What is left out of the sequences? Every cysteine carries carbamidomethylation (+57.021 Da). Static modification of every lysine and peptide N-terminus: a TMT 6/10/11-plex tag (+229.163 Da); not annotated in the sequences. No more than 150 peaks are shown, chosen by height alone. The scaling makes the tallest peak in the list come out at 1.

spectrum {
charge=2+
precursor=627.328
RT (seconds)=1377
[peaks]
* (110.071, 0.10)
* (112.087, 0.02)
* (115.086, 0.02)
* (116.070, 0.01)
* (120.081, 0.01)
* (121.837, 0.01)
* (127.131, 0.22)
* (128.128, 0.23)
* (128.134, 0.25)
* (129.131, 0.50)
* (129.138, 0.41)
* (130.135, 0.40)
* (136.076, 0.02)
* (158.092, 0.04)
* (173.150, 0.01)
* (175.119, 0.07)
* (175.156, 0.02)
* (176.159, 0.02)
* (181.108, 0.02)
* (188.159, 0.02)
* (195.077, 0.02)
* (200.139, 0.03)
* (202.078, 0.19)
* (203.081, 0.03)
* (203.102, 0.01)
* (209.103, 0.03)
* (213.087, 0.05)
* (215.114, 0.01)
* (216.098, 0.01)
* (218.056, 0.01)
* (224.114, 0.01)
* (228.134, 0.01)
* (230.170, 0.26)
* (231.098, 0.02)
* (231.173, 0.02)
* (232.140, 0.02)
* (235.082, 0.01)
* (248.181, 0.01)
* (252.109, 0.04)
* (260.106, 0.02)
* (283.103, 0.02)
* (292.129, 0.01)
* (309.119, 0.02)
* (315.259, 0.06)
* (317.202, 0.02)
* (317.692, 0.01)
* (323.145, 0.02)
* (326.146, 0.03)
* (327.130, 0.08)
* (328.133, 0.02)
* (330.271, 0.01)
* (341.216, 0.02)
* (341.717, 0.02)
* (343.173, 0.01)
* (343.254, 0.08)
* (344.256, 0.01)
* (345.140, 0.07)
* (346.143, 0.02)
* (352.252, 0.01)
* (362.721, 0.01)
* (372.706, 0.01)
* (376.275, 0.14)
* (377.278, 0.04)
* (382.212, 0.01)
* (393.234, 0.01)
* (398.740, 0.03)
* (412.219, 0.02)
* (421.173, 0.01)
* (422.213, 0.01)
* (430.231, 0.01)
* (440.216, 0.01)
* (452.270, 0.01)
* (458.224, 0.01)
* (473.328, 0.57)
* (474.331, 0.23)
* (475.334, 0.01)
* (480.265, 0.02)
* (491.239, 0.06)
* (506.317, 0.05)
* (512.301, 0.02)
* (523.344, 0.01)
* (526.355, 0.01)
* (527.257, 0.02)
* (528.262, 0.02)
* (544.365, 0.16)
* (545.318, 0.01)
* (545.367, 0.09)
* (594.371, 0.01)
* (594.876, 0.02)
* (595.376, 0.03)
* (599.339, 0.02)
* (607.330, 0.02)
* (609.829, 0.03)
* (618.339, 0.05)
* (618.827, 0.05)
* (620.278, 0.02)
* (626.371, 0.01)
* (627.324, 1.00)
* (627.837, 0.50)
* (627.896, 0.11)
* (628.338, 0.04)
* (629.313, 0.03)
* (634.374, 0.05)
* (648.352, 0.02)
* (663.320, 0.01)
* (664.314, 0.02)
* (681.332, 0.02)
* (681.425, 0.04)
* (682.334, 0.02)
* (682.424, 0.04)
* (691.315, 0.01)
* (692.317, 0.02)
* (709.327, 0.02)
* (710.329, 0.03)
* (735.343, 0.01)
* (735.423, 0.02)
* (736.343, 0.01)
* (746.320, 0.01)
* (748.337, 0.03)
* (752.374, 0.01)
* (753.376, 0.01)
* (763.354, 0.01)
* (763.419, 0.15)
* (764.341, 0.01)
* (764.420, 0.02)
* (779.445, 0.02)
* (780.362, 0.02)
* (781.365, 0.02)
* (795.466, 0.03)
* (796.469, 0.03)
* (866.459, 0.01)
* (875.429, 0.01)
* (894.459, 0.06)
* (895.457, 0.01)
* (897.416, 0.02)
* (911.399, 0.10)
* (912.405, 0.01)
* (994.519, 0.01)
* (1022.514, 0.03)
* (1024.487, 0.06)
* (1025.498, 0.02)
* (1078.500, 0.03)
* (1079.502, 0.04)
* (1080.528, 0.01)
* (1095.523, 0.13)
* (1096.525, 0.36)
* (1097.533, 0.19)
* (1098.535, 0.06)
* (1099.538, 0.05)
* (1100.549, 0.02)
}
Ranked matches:
1) LYQEMQGR - very high, 99%
Mods: only the fixed ones; Intensity explained: 46%; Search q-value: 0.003; Termini: one end was not made by the enzyme; Order not shown by the fragments: none
What each peak is: 627.324 (parent++); 129.131 (tag reporter); 129.138 (tag reporter); 130.135 (tag reporter); 230.170 (intact tag); 128.134 (tag reporter); 128.128 (tag reporter); 127.131 (tag reporter); 763.419 (b4+); 911.399 (y7+); 343.254 (b1+); 175.119 (y1+); 491.239 (y4+); 894.459 (b5+); 315.259 (a1+); 634.374 (b3+); 506.317 (b2+); 158.092 (y1-NH3+); 748.337 (y6+); 1022.514 (b6+); 620.278 (y5+); 136.076 (immonium Y); 735.423 (a4+); 112.087 (immonium R-NH3); 764.420 (b4+ isotope); 232.140 (y2+); 231.173 (intact tag isotope); 912.405 (y7+ isotope); 421.173 (int YQE); 215.114 (y2-NH3+); 994.519 (a6+); 343.173 (y3-NH3+); 895.457 (b5+ isotope); 344.256 (b1+ isotope); 866.459 (a5+)

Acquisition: This one is from Chryseobacterium sp. P567. Sample details: strain: WX1; material: cells; time: 24 h; medium: doxycycline degradation medium. enzyme=trypsin. These are HCD spectra acquired on Orbitrap Exploris 480.